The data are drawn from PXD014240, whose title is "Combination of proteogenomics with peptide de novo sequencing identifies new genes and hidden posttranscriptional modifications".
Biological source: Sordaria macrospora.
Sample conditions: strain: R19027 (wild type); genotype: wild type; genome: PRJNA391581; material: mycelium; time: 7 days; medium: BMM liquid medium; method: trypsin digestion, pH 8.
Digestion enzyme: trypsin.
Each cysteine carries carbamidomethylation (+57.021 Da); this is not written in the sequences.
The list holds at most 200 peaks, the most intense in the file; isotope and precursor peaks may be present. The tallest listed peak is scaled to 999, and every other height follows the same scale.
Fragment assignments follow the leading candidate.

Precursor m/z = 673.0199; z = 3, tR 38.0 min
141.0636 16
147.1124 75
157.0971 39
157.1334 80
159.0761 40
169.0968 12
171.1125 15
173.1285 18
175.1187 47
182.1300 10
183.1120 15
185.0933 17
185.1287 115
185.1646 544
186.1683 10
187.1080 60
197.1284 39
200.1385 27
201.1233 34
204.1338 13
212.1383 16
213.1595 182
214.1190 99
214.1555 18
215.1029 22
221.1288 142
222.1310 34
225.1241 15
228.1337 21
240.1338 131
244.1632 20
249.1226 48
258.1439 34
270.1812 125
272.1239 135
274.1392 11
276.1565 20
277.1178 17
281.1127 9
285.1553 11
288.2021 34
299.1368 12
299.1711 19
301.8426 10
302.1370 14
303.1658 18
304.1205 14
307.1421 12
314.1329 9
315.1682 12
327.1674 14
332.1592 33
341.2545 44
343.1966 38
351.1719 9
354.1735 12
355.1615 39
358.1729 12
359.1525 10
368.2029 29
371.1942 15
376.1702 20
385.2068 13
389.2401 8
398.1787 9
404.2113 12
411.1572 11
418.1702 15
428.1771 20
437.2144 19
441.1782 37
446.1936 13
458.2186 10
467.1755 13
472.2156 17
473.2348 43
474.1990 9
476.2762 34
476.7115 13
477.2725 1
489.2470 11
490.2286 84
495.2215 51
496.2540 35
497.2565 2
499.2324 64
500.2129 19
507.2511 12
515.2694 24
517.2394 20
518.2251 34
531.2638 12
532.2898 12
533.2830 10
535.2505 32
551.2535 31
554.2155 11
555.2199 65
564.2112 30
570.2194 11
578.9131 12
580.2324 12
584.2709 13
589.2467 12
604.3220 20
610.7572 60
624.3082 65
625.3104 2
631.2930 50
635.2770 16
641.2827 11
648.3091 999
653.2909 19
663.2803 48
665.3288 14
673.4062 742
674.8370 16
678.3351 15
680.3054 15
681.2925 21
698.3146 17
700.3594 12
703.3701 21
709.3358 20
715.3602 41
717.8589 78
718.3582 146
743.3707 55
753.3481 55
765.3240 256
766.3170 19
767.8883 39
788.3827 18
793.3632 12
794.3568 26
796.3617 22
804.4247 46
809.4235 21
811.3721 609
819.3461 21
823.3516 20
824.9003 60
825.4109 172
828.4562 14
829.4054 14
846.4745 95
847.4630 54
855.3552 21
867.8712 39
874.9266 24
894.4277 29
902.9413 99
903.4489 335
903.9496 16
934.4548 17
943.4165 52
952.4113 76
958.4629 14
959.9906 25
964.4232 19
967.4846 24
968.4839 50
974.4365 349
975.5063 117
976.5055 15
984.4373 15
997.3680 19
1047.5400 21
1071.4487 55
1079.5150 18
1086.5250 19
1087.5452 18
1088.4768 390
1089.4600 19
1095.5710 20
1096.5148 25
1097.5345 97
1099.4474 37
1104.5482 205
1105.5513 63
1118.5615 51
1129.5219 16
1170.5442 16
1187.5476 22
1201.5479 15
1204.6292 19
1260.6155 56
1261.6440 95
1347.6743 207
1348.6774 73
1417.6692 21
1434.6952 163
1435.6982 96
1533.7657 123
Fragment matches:
147.1124 y1
185.1646 a2
186.1683 a2 iso1
213.1595 b2
258.1439 y2-H2O
270.1812 b3
272.1239 int GVD
274.1392 int VSS
276.1565 y2
371.1942 int GVDV
385.2068 int IGVD
389.2401 y3
476.2762 y4
604.3220 y5
665.3288 y13-H2O^2+
709.3358 y14-NH3^2+
717.8589 y14^2+
824.9003 y16^2+
828.4562 y8-H2O
846.4745 y8
894.4277 y18-NH3^2+
902.9413 y18^2+
975.5063 y9
976.5055 y9 iso1
1086.5250 y10-H2O
1087.5452 y10-NH3
1104.5482 y10
1105.5513 y10 iso1
1347.6743 y13
1348.6774 y13 iso1
1417.6692 y14-NH3
1434.6952 y14
1435.6982 y14 iso1
1533.7657 y15
Best match: VIGVDVSSGVEEGGKQSLEK - almost certain, 99%
Elemental formula: C85H145N23O33
Monoisotopic mass: 2016.0375 Da
Error: +0.2 ppm
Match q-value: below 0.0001
Protein match: Uncharacterized protein (SMACR_02229, A0A8S8ZSZ6)
Location: 414-433
Precursor neutral mass: 2016.038 Da